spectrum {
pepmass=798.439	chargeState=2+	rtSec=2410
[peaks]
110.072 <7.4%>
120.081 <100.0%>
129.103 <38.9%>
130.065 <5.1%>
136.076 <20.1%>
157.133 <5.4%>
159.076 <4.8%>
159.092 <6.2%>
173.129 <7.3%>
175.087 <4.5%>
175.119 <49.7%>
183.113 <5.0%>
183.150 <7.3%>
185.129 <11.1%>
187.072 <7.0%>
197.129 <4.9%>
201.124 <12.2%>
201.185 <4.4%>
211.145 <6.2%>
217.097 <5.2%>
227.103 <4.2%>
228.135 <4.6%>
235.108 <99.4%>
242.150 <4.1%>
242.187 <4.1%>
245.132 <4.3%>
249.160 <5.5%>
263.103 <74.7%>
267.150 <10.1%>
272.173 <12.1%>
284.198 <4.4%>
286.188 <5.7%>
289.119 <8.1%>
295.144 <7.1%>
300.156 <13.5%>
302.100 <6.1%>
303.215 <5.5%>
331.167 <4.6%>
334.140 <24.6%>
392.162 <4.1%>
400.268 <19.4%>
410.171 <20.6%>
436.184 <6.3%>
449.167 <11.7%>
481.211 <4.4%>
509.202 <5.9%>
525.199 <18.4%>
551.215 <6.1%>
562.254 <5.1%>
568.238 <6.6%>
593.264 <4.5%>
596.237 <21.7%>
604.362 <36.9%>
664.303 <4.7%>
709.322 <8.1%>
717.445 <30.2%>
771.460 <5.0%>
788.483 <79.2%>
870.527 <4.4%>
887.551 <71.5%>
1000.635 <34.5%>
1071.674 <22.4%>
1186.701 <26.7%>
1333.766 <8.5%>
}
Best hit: DFFDALVALGMLKR (prob. 0.99)
Backbone bonds with an ion: 10 of 13; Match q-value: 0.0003; Protein: Tetracenomycin polyketide synthesis 8-O-methyl transferase TcmO (tcmO, A0A0K2GC41); Position in protein: 59-72; Precursor neutral mass: 1594.863 Da; Order taken from the database: D1-F2, G10-L12
Interpreted peaks:
120.08 → F immonium
235.11 → a2
788.48 → y7
263.10 → b2
887.55 → y8
175.12 → y1
604.36 → y5
1000.64 → y9
717.45 → y6
1186.70 → y11
334.14 → internal-FDA
1071.67 → y10
596.24 → b5
410.17 → b3
525.20 → b4
300.16 → internal-DAL
185.13 → internal-AL
267.15 → internal-FF-CO
1333.77 → y12
709.32 → b6
295.14 → internal-FF
187.07 → internal-DA
568.24 → a5
286.19 → y2-NH3
303.22 → y2
157.13 → internal-AL-CO
771.46 → y7-NH3
159.08 → internal-DA-CO
284.20 → internal-ALV
481.21 → internal-FFDA
870.53 → y8-NH3
245.13 → internal-ML
392.16 → b3-H2O
242.19 → internal-LK
242.15 → internal-ALG

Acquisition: The sample is from Nitrospira moscoviensis. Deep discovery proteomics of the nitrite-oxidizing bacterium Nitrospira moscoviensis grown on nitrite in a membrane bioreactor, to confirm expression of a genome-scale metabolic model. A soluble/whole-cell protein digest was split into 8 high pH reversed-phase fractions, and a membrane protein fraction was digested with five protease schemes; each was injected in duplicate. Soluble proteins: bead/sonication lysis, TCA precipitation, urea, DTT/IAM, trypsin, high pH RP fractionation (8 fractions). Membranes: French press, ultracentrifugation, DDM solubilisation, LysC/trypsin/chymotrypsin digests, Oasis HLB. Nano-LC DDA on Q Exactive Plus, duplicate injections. Sample conditions: strain: M-1; genome: NZ_CP011801.1; material: cells; medium: NOB mineral salts medium with nitrite; setting: membrane bioreactor, steady state; extract: membrane protein fraction (DDM solubilised). The protease used was trypsin.